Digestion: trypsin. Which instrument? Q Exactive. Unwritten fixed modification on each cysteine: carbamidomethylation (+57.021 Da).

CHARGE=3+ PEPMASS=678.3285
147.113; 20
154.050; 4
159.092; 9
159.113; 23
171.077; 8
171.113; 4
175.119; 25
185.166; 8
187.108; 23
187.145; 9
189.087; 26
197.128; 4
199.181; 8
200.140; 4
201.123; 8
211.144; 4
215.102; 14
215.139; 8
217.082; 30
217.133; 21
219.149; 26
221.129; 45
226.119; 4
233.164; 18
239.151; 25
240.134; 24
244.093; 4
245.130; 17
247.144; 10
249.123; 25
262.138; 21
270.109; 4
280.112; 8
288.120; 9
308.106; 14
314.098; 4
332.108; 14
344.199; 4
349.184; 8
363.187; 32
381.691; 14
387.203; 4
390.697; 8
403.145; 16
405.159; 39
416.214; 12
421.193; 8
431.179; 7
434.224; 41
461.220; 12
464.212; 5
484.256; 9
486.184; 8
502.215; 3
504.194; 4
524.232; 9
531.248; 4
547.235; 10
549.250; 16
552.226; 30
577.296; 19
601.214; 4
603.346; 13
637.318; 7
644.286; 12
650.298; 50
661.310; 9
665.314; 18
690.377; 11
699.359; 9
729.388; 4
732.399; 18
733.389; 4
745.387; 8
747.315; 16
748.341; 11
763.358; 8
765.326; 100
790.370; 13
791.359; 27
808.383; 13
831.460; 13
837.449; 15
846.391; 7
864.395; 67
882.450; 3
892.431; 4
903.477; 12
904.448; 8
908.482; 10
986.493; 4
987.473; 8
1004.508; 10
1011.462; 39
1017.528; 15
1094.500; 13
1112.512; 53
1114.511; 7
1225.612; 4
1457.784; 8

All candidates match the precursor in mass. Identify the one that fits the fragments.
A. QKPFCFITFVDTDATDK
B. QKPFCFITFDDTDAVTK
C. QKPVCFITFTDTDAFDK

Option A, QKPFCFITFVDTDATDK. Match counts for b and y ions: 12 for A, 7 for B and 2 for C.

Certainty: 0.99
Assignments:
m/z 765.33: y7
m/z 864.40: y8
m/z 1112.51: y10
m/z 650.30: y6
m/z 221.13: int. TF-CO
m/z 434.22: y4
m/z 1011.46: y9
m/z 405.16: int. PFC
m/z 363.19: y3
m/z 552.23: int. PFCF
m/z 217.08: int. DT
m/z 791.36: b6-NH3
m/z 219.15: int. FV-CO
m/z 189.09: int. DT-CO
m/z 239.15: b2-H2O
m/z 249.12: int. TF
m/z 240.13: b2-NH3
m/z 187.11: int. VD-CO
m/z 217.13: int. PF-CO
m/z 262.14: y2
m/z 147.11: y1
m/z 665.31: int. PFCFI
m/z 245.13: int. PF
m/z 403.15: int. DTDA
m/z 549.25: y5
m/z 747.32: y7-H2O
m/z 308.11: int. FC
m/z 332.11: int. DTD
m/z 215.10: int. VD
m/z 790.37: b6-H2O
m/z 1094.50: y10-H2O
m/z 808.38: b6
m/z 416.21: y4-H2O
m/z 644.29: b5-NH3
m/z 1004.51: b8-H2O
m/z 247.14: int. FV
m/z 288.12: int. TDA
m/z 661.31: b5
m/z 484.26: b4-NH3
m/z 187.15: int. IT-CO
m/z 280.11: int. FC-CO
m/z 215.14: int. IT
m/z 421.19: int. CFI
m/z 904.45: b7-NH3
m/z 431.18: int. VDTD
m/z 846.39: y8-H2O
m/z 314.10: int. DTD-H2O
m/z 197.13: int. IT-H2O
m/z 270.11: int. TDA-H2O
m/z 531.25: y5-H2O